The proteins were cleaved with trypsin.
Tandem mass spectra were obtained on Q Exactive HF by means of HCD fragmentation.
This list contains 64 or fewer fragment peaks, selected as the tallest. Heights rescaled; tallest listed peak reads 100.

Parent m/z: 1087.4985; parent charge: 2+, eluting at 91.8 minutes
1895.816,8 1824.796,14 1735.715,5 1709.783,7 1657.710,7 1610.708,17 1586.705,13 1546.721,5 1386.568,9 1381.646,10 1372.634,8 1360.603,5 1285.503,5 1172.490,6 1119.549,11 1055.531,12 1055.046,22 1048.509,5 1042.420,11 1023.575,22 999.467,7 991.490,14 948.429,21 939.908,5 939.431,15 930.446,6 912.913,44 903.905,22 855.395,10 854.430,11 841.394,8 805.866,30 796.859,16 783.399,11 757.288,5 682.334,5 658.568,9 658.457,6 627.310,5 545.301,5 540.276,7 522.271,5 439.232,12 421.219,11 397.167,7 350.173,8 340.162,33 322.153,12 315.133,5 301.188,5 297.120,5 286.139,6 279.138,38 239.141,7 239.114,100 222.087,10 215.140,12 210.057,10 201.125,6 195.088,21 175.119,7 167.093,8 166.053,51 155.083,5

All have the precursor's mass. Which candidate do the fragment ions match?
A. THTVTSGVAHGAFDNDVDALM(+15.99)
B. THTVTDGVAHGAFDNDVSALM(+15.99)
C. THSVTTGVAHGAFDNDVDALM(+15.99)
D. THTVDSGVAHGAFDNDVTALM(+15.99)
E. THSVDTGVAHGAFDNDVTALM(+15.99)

A: THTVTSGVAHGAFDNDVDALM(+15.99).

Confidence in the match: confident
Fragment annotation: 166.053 = y1, 279.138 = y2, 350.173 = y3, 239.114 = b2, 340.162 = b3, 439.232 = b4, 540.276 = b5, 627.310 = b6, 783.399 = b8, 854.430 = b9, 991.490 = b10, 1048.509 = b11, 1119.549 = b12, 1381.646 = b14, 1610.708 = b16, 805.866 = b16++, 1709.783 = b17, 855.395 = b17++, 1824.796 = b18, 912.913 = b18++, 1895.816 = b19, 948.429 = b19++, 215.140 = y2-CH4SO, 322.153 = b3-H2O, 421.219 = b4-H2O, 522.271 = b5-H2O, 682.334 = b14-H2O++, 796.859 = b16-H2O++, 903.905 = b18-H2O++, 939.431 = b19-H2O++, 939.908 = b19-NH3++, 167.093 = int. HG-CO, 195.088 = int. HG, 201.125 = int. TV, 286.139 = int. VDA